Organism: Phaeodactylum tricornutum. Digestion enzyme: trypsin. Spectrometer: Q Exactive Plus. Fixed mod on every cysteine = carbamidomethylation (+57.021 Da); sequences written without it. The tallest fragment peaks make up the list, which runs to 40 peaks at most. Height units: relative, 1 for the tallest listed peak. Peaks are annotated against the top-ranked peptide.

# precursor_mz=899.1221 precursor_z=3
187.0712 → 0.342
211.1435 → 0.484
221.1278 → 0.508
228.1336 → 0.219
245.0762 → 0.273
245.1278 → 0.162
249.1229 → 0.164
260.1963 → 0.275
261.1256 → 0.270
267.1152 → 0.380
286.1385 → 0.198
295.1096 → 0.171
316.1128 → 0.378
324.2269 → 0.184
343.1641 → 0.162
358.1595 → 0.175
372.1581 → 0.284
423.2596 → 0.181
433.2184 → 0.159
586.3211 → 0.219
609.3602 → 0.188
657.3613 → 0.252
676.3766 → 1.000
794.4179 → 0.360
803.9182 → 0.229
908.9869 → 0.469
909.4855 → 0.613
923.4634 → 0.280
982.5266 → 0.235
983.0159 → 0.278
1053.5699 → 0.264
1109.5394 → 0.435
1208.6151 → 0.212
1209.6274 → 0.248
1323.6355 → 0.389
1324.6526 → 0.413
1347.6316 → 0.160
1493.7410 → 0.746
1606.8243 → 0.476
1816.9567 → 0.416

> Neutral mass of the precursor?
M = (m/z − 1.00728) × 3 = 2694.344 Da.

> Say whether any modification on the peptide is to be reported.
Yes, oxidation on M7.

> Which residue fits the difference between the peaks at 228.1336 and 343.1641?
That is a gap of 115.0305, so it matches aspartate (D) (residue mass 115.0269).

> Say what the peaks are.
260.1963: y2 +LK, 423.2596: y3 +Y, 586.3211: y4 +Y, 657.3613: y5 +A, 794.4179: y6 +H, 923.4634: y7 +E, 1109.5394: y8 +W, 1208.6151: y9 +V, 1323.6355: y10 +D, 1493.7410: y12 +GL, 1606.8243: y13 +L, 803.9182: y13^2, 1816.9567: y15 +PI, 908.9869: y15^2, 982.5266: y16^2 +F, 228.1336: b3 +GVA, 343.1641: b4 +D, 187.0712: internal-AD, 211.1435: internal-PI, 245.0762: internal-DE, 245.1278: internal-FP, 261.1256: internal-IM[Oxidation], 267.1152: internal-M[Oxidation]F-CO, 286.1385: internal-VAD, 295.1096: internal-M[Oxidation]F, 316.1128: internal-ADE, 324.2269: internal-PIL, 358.1595: internal-DEI, 609.3602: internal-PILGLD, 909.4855: y15^2 13C, 1209.6274: y9 13C

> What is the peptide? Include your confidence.
GVADEIM[Oxidation]FPILGLDVWEHAYYLK, probability 0.99

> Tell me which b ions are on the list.
b3 and b4.